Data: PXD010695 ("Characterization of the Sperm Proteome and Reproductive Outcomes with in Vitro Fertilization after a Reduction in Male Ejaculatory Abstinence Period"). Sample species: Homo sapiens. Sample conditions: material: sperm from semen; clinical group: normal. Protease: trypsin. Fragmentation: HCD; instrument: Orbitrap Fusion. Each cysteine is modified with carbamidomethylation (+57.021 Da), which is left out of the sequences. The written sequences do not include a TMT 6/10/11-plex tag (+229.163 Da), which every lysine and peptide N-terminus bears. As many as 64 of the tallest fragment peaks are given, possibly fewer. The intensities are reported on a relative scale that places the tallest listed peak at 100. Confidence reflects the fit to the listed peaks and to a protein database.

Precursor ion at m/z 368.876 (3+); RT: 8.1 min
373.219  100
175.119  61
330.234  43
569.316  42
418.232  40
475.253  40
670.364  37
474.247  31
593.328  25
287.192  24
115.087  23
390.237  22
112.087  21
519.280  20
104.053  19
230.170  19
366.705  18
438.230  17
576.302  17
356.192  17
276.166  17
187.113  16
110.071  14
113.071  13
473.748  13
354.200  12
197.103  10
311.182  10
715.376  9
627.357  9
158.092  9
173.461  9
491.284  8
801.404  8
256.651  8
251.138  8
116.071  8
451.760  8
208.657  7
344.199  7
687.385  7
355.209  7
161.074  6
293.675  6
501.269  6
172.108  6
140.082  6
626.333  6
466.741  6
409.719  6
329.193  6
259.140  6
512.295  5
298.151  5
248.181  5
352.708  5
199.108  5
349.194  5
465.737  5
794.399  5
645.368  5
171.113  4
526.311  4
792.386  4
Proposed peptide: GMTGRPTR, 99%
Mods: only the fixed ones | Elemental formula: C42[13C]4H82N15[15N]O13S | Share of listed intensity explained: 62% | Backbone bonds with an ion: 7 of 7 | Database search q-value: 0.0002 | From protein: Cytosol aminopeptidase (LAP3, P28838) | Residues: 498-505
Marked peaks:
mz,ion
104.053,imm. M
112.087,imm. R-NH3
158.092,y1-NH3
171.113,int(PT-CO)
175.119,y1
187.113,y3²⁺
199.108,int(PT)
230.170,tag ion
256.651,y4-NH3²⁺
259.140,y2-NH3
276.166,y2
287.192,b1
293.675,y5²⁺
311.182,int(GRP)
344.199,y6²⁺
355.209,y3-H2O
356.192,y3-NH3
366.705,b5²⁺
373.219,y3
390.237,a2
409.719,y7²⁺
418.232,b2
491.284,a3
501.269,b3-H2O
512.295,y4-NH3
519.280,b3
569.316,y5-NH3
576.302,b4
670.364,y6-NH3
687.385,y6
715.376,b5-NH3
801.404,y7-NH3